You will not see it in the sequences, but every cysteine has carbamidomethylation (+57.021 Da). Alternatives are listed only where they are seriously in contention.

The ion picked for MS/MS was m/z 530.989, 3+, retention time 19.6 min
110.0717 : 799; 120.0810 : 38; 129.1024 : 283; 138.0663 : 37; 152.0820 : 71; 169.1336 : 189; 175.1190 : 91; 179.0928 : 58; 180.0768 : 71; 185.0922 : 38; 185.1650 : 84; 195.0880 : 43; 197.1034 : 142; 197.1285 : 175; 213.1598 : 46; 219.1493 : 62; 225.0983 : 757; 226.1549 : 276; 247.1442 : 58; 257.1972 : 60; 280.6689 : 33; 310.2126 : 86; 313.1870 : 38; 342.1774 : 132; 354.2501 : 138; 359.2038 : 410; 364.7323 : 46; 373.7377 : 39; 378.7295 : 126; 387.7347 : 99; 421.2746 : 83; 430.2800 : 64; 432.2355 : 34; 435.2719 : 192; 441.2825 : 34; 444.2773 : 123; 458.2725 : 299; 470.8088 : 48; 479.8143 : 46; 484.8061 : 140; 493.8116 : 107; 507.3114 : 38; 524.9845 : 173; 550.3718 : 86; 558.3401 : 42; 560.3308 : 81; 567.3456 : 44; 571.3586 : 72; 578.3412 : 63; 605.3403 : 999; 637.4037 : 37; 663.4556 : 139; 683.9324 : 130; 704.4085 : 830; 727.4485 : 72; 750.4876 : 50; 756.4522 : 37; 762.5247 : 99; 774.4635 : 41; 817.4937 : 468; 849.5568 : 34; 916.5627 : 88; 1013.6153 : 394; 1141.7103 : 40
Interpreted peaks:
m/z 110.0717: imm H
m/z 120.0810: imm F
m/z 169.1336: PV-CO internal
m/z 175.1190: y1
m/z 185.0922: SP internal
m/z 185.1650: VI-CO internal
m/z 197.1034: a2
m/z 197.1285: PV internal
m/z 213.1598: VI internal
m/z 219.1493: VF-CO internal
m/z 225.0983: b2
m/z 226.1549: PK internal
m/z 247.1442: VF internal
m/z 257.1972: KK internal
m/z 280.6689: b5-H2O(2+)
m/z 310.2126: PVI internal
m/z 313.1870: SPK internal
m/z 342.1774: y3-NH3
m/z 354.2501: PKK internal
m/z 359.2038: y3
m/z 378.7295: b7-H2O(2+)
m/z 387.7347: b7(2+)
m/z 432.2355: b4-H2O
m/z 435.2719: b8-H2O(2+)
m/z 441.2825: SPKK internal
m/z 444.2773: b8(2+)
m/z 458.2725: y4
m/z 484.8061: b9-H2O(2+)
m/z 493.8116: b9(2+)
m/z 507.3114: y9(2+)
m/z 524.9845: precursor-H2O(3+)
m/z 550.3718: PKKPV internal
m/z 558.3401: b10-H2O(2+)
m/z 560.3308: b5-H2O
m/z 567.3456: b10(2+)
m/z 571.3586: y10(2+)
m/z 578.3412: b5
m/z 605.3403: y5
m/z 663.4556: PKKPVI internal
m/z 683.9324: y12(2+)
m/z 704.4085: y6
m/z 727.4485: y13(2+)
m/z 756.4522: b7-H2O
m/z 774.4635: b7
m/z 817.4937: y7
m/z 916.5627: y8
m/z 1013.6153: y9
m/z 1141.7103: y10
Candidate peptides:
1. HSPKKPVIVFVPSR, probability 0.99
Elemental formula: C75H123N21O17
Calculated monoisotopic mass: 1589.9406 Da
Bonds covered: 11 of 13
Protein's organism: Homo sapiens
Order not shown by the fragments: P3-K4, P12-S13

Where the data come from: Biological source: Homo sapiens. Sample conditions: strain: HEK293T; material: cells; treatment: control immunoprecipitation. The sample was digested using trypsin. Note that fragmentation was by HCD.